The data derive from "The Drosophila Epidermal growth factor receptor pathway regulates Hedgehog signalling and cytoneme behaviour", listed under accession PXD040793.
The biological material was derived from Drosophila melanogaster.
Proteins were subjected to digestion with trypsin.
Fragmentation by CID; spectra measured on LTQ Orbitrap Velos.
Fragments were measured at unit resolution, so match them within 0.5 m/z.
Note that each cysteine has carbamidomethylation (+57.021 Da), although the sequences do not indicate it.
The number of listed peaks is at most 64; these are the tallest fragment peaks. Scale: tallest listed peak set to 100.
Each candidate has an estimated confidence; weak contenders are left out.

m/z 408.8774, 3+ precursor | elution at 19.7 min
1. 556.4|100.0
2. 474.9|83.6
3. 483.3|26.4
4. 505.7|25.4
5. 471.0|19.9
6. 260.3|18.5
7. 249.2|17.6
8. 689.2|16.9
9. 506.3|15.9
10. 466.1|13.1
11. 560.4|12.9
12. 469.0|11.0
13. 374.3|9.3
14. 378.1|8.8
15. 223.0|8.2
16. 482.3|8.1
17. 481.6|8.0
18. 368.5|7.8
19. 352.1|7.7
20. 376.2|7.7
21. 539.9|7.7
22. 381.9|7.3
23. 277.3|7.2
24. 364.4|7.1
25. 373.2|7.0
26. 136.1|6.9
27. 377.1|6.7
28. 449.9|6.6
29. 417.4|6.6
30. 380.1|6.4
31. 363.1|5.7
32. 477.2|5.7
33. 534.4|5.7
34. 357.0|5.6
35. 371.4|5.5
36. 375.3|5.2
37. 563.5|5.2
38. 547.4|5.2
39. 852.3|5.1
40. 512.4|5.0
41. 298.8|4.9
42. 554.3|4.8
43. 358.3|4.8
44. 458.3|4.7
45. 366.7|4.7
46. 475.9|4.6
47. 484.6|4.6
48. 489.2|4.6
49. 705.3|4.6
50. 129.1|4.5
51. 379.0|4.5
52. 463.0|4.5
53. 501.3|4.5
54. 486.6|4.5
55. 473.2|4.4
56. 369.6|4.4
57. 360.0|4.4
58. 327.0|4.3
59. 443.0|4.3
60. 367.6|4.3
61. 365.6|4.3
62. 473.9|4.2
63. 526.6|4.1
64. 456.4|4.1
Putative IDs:
1. LYDKSENDLK - 99%
Formula: C53H85N13O20
Bond coverage: 6 of 9
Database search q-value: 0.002
Measured neutral mass: 1223.610 Da
Order taken from the database: D3-K4, S5-E6, N7-D8
Peaks accounted for:
mz,ion
136.1,Imm-Y
249.2,a2+
260.3,y2+
277.3,b2+
474.9,y8++
483.3,b8++
489.2,y4+
539.9,b9++
556.4,y9++
705.3,y6+